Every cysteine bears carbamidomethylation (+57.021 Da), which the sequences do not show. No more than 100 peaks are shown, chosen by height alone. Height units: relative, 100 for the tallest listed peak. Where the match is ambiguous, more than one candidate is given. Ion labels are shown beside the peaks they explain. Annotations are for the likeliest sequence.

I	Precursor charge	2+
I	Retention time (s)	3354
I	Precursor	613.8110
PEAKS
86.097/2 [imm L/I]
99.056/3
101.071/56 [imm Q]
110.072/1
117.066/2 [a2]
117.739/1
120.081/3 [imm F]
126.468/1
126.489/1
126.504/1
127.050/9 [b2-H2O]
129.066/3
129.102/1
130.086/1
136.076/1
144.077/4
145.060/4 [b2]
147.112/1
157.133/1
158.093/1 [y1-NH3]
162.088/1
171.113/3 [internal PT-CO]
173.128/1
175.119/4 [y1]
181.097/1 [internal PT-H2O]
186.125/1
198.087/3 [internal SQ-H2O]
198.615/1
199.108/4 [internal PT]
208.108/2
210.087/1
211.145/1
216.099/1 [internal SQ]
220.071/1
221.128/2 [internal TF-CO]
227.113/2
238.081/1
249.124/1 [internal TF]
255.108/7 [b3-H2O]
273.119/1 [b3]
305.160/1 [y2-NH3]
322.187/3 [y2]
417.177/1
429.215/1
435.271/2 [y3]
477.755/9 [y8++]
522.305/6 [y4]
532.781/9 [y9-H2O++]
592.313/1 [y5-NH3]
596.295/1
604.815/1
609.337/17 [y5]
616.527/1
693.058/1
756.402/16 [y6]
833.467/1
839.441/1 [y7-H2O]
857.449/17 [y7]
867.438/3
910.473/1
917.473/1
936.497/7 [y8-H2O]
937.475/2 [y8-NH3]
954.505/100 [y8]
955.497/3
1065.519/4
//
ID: GSQPTFSSLFR
ID confidence: 99%
Chemical formula: C55H83N15O17 | Precursor error: -1.4 ppm | Intensity explained: 87% | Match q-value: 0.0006 | Source protein: SHSP domain-containing protein (SMACR_09240, A0A8S8ZPG0) | Position in protein: 16-26 | Observed mass: 1225.607 Da

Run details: Sample source (organism): Sordaria macrospora. Experimental condition: strain: R19027 (wild type); genotype: wild type; genome: PRJNA391581; material: mycelium; time: 7 days; medium: BMM liquid medium; method: trypsin digestion, pH 8. The peptides come from proteins digested with trypsin.